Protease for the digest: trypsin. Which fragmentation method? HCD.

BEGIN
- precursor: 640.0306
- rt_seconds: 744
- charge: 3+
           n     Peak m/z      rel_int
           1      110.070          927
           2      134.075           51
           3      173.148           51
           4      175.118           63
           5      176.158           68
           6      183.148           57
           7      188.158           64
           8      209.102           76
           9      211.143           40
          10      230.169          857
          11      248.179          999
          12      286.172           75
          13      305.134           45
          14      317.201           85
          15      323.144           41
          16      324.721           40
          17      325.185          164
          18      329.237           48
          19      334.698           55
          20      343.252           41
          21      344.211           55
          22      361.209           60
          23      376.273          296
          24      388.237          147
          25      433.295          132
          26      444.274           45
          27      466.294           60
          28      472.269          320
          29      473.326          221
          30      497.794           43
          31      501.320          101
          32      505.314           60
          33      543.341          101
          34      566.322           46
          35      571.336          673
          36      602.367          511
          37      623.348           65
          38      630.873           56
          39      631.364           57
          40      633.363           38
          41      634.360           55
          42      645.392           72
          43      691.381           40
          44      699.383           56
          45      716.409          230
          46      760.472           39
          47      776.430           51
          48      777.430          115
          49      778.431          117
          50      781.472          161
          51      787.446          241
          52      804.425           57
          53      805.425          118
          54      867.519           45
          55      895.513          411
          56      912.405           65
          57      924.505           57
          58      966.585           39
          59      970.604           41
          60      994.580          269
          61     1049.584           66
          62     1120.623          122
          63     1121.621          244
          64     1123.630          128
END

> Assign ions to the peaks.
110.070 = imm. H | 183.148 = int. PI-CO | 209.102 = int. HA | 211.143 = int. PI | 230.169 = cleaved tag | 323.144 = int. HAN | 325.185 = int. QVP | 344.211 = b1 | 376.273 = y1 | 444.274 = a2 | 472.269 = b2 | 505.314 = y2 | 543.341 = a3 | 566.322 = b8 2+ | 571.336 = b3 | 602.367 = y3 | 634.360 = parent-NH3 3+ | 699.383 = y4-NH3 | 716.409 = y4 | 781.472 = b5 | 787.446 = y5 | 867.519 = a6 | 895.513 = b6 | 924.505 = y6 | 966.585 = a7 | 994.580 = b7

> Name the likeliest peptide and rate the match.
[TMT6plex]-NQVPINVHANPEK[TMT6plex] (very high, 99%)

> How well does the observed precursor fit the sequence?
Theory gives m/z 640.0352; the error is then -7.2 ppm.

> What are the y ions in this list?
y1, y2, y3, y4, y5 and y6.